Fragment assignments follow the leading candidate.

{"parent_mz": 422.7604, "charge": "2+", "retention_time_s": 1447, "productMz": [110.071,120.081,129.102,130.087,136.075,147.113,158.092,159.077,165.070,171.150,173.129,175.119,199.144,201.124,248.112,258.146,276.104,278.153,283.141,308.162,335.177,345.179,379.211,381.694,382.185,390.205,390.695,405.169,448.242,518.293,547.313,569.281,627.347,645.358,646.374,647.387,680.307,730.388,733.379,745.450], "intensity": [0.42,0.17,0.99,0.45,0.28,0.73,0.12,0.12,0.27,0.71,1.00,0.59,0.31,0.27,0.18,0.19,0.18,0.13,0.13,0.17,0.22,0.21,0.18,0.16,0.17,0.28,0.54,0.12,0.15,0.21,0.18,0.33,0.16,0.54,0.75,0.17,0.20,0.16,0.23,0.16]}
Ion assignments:
y1 +K: 147.113
y4 +TAE: 448.242
y5 +V: 547.313
y6 +V: 646.374
y7 +V: 745.450
b2 +VV: 199.144
y1-H2O: 129.102
y1-NH3: 130.087
y2-H2O: 258.146
a2: 171.150
Possible identities:
1. VVVVTAEK	0.99
PTMs: none | Calculated mass: 843.5066 Da | Intensity explained: 37% | Bond coverage: 5 of 7 | From protein: Serine/threonine-protein phosphatase CPPED1 (CPPED1, Q9BRF8) | Position in protein: 280-287 | Organism: Homo sapiens | Residues whose order the peaks leave open: T5-E7

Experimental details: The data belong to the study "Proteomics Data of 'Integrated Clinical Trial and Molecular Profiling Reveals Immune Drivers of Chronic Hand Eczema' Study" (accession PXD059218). Material from Homo sapiens was analysed. The sample: material: skin. The peptides come from proteins digested with trypsin. The instrument in this experiment was Orbitrap Exploris 480; ions were fragmented by HCD.